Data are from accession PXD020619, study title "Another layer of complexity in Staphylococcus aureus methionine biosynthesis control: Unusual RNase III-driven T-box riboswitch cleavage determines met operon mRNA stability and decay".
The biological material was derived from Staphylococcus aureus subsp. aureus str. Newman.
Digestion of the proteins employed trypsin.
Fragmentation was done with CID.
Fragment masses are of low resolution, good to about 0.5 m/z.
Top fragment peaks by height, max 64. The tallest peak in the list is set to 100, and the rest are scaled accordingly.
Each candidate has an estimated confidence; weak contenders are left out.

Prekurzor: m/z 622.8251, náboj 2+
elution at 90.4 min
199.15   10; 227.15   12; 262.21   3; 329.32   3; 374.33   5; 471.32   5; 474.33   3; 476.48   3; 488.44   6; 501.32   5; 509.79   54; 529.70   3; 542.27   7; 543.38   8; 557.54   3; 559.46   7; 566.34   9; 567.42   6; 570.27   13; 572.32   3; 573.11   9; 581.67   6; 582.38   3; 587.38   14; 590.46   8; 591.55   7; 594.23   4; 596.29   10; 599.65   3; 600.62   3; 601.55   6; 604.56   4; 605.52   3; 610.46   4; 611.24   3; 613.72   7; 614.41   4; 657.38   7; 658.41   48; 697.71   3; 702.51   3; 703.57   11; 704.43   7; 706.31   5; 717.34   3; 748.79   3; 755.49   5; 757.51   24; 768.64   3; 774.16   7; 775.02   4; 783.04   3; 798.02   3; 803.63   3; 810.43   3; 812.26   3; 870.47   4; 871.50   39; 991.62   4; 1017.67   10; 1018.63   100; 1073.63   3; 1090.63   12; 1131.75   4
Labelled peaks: 199.15 -> a(2) | 227.15 -> b(2) | 374.33 -> b(3) | 471.32 -> b(4)-NH3 | 488.44 -> b(4) | 509.79 -> y(8)^2 | 543.38 -> y(4) | 559.46 -> a(5) | 566.34 -> y(9)^2 | 587.38 -> b(5) | 658.41 -> y(5) | 702.51 -> b(6) | 757.51 -> y(6) | 871.50 -> y(7) | 991.62 -> b(8) | 1018.63 -> y(8) | 1073.63 -> b(9)-NH3 | 1090.63 -> b(9) | 1131.75 -> y(9)
Matches:
1. LLFNVDC[+57.0215]EVK[+8.0142]	99%
Mods: carbamidomethylation on C7 and a heavy SILAC label on K10
Chemical formula: C49[13C]6H89N11[15N]2O17S
Monoisotopic mass: 1243.6362 Da
Precursor mass error: -0.5 ppm
Intensity explained: 62%
Precursor neutral mass: 1243.636 Da
Residues the ladder does not order: C7-E8